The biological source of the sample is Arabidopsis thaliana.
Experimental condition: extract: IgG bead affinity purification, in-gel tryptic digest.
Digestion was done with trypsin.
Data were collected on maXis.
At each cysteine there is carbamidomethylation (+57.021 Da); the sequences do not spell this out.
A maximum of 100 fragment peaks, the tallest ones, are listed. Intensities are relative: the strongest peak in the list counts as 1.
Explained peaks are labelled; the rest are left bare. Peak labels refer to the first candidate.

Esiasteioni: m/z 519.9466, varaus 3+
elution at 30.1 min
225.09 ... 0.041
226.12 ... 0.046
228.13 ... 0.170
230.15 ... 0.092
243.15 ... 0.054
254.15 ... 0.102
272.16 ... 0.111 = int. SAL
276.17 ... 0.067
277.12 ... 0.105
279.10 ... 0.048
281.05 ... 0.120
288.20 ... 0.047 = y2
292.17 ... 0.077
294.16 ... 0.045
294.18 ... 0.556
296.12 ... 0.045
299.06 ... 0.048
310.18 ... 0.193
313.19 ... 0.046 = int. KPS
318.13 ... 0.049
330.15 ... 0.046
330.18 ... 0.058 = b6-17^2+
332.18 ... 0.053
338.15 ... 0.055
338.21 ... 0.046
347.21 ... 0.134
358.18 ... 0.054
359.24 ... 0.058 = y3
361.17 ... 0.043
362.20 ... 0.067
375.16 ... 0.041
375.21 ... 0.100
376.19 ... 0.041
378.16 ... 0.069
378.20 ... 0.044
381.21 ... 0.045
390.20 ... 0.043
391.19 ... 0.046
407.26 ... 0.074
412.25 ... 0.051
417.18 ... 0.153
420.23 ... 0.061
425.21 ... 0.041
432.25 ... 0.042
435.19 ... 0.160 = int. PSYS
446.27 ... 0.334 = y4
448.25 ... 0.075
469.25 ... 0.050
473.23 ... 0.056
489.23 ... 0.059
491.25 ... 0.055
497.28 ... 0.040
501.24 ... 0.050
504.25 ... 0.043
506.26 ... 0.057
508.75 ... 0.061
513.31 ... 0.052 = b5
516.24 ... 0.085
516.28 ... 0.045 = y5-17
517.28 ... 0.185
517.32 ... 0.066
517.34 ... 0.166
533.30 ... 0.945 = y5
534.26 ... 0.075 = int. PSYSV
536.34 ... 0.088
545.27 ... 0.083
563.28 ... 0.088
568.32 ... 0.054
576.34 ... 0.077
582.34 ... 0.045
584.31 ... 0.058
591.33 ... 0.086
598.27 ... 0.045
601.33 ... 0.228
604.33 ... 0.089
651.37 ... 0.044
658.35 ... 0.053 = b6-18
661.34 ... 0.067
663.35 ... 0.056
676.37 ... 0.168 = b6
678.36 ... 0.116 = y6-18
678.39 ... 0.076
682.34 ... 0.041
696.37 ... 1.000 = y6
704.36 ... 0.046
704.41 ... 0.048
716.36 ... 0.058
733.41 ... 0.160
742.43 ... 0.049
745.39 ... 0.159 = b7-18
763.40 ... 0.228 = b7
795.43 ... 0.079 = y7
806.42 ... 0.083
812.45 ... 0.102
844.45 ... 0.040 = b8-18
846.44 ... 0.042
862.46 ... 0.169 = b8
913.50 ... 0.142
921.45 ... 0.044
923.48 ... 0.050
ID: SLKPSYSVYSSALR
Confidence: almost certain, 99%
PTMs: none | Theoretical neutral mass: 1556.8199 Da | Explained intensity: 38% | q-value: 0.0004 | Residues whose order the peaks leave open: S1-S5, L13-R14